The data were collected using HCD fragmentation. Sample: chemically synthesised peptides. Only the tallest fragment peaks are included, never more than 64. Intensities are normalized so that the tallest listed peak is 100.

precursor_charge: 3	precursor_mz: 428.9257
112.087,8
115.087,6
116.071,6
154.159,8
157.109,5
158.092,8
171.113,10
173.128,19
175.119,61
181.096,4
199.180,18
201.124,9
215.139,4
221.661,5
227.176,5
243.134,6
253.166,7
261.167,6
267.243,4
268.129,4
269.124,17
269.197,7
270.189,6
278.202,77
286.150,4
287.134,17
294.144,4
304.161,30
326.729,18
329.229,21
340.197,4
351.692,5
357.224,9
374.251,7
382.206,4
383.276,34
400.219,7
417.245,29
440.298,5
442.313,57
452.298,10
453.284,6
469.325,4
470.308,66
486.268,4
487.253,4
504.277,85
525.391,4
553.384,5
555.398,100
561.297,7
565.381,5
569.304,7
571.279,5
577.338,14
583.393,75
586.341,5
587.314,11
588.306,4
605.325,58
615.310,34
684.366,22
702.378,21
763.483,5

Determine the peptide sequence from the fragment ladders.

Precursor at m/z 428.9257 and 3+, hence neutral mass 1283.755 Da.

y fragments, read from the C-terminus, starting with one water and one proton (19.018):
y1 175.119: +156.101 = R
y2 304.161: +129.042 = E
y3 417.245: +113.084 = L/I
y4 504.277: +87.032 = S
y5 605.325: +101.048 = T
y6 702.378: +97.053 = P
Beyond the last y ion, up to the whole peptide (MH+): 582.38 = residues left unassigned

b series, N-terminal end first, starting from the mass of a proton (1.007):
b2 227.176: +226.169 = possibly L/I + L/I
b3 383.276: +156.100 = R
b4 470.308: +87.032 = S
b5 583.393: +113.085 = L/I

From these steps alone: <226.169>RSLPTSLER. L is written for L/I.

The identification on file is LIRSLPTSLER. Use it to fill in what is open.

The gap of 226.169 is LI, calculated 226.168.
Its calculated mass is 1283.756 Da, and the precursor gives 1283.755.

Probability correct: 0.99
Ions assigned:
175.12 y1+
304.16 y2+
417.25 y3+
504.28 y4+
605.33 y5+
702.38 y6+
351.69 y6++
586.34 y10++
227.18 b2+
383.28 b3+
470.31 b4+
583.39 b5+
157.11 y1-H2O+
158.09 y1-NH3+
286.15 y2-H2O+
287.13 y2-NH3+
400.22 y3-NH3+
486.27 y4-H2O+
487.25 y4-NH3+
587.31 y5-H2O+
684.37 y6-H2O+
577.34 y10-H2O++
452.30 b4-H2O+
453.28 b4-NH3+
565.38 b5-H2O+
763.48 b7-H2O+
199.18 a2+
442.31 a4+
555.40 a5+
173.13 internal-SL-CO
201.12 internal-SL
215.14 internal-LE-CO
243.13 internal-LE
357.22 internal-IRS
112.09 R-NH3 immonium